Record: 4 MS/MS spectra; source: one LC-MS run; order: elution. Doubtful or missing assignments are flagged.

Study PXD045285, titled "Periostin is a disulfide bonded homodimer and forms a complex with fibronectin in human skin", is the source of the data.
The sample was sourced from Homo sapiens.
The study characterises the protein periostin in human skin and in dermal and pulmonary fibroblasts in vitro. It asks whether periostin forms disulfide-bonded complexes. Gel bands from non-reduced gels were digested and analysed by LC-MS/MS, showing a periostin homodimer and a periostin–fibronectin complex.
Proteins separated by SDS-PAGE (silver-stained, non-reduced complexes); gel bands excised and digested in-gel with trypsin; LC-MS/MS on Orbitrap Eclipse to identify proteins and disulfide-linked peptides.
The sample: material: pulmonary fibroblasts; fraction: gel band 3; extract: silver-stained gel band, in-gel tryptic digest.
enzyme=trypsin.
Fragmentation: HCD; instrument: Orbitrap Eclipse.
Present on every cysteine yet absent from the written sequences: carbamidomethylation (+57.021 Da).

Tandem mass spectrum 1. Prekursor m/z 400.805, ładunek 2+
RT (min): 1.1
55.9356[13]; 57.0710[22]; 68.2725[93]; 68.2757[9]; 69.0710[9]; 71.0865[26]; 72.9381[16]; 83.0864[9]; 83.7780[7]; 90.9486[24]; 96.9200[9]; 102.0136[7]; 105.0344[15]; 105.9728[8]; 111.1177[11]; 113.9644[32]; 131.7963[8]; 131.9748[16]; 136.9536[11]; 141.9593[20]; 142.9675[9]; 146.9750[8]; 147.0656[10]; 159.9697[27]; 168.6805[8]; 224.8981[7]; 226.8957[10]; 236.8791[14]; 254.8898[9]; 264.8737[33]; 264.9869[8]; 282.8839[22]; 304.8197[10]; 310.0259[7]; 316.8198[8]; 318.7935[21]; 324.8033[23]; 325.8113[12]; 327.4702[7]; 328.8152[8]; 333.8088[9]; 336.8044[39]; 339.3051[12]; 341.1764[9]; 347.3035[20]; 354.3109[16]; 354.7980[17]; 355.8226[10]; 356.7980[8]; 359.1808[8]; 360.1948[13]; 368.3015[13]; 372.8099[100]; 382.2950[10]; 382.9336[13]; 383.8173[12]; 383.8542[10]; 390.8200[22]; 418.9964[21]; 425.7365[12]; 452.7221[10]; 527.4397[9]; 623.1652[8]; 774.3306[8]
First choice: none found
Observed mass: 799.595 Da

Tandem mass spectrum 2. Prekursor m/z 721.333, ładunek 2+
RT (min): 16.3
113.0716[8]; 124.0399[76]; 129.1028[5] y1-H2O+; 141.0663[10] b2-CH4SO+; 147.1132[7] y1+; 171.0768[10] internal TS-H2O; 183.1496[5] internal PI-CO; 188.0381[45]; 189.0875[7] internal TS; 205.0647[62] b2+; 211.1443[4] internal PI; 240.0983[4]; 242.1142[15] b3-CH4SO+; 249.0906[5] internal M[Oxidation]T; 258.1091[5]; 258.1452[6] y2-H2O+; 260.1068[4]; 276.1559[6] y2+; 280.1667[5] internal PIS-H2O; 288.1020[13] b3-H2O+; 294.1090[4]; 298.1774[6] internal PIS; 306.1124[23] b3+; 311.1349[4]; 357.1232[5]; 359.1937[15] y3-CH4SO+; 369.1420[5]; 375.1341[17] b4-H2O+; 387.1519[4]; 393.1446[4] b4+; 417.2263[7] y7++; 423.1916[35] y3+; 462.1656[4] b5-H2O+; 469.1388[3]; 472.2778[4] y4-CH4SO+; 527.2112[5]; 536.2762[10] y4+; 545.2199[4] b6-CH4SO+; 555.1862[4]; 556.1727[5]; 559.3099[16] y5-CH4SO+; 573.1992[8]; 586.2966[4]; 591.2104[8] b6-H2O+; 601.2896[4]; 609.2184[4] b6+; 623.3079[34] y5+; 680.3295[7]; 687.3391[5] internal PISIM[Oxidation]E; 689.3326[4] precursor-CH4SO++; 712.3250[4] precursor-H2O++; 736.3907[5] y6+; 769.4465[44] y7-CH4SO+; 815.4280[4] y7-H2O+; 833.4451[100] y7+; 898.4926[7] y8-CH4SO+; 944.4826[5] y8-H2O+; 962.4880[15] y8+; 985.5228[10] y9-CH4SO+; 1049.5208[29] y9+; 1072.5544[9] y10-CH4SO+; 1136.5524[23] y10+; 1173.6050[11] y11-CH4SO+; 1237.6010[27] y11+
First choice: GM[Oxidation]TSSEPISIM[Oxidation]EK
Posterior probability: 99%
Competing matches: none
Mods: oxidation on M2 and oxidation on M11
From protein: Collagen alpha-1(XII) chain (COL12A1, Q99715)
Organism: Homo sapiens
Observed mass: 1440.651 Da

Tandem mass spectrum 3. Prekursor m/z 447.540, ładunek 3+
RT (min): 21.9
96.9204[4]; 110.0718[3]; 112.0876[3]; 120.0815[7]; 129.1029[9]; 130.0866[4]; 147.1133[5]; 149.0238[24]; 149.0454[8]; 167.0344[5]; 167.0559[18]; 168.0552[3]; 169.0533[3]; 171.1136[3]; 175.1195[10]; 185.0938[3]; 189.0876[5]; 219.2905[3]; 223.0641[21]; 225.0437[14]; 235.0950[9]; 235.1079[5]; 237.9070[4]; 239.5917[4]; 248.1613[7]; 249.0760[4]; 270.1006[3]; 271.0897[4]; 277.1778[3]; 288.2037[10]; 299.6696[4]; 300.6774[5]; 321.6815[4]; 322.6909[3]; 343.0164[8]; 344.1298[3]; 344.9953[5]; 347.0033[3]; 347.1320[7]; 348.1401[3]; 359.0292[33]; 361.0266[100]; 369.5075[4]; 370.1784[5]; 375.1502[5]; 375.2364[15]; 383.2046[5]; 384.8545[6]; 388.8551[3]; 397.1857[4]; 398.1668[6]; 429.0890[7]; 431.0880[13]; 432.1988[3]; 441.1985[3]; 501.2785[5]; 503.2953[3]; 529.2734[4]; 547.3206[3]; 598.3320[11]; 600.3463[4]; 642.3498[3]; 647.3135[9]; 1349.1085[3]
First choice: not identified
Observed mass: 1339.598 Da

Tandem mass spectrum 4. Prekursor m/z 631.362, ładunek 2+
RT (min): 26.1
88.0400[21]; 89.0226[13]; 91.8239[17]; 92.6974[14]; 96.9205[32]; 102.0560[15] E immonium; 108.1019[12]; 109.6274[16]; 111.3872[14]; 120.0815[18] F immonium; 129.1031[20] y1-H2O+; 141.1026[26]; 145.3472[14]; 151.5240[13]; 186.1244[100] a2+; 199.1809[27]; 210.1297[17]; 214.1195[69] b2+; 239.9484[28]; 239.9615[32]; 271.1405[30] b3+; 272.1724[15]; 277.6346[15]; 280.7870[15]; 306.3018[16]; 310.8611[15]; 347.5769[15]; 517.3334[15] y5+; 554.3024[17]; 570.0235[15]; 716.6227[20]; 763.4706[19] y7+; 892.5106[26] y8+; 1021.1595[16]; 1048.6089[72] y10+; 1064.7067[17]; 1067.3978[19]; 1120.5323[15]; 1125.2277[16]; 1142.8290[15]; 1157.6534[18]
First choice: NVGVEVFSLGIK
Posterior probability: 85%
Competing matches: something unlisted (confidence 15%)
Mods: none
From protein: Collagen alpha-1(XII) chain (COL12A1, Q99715)
Organism: Homo sapiens
Observed mass: 1260.709 Da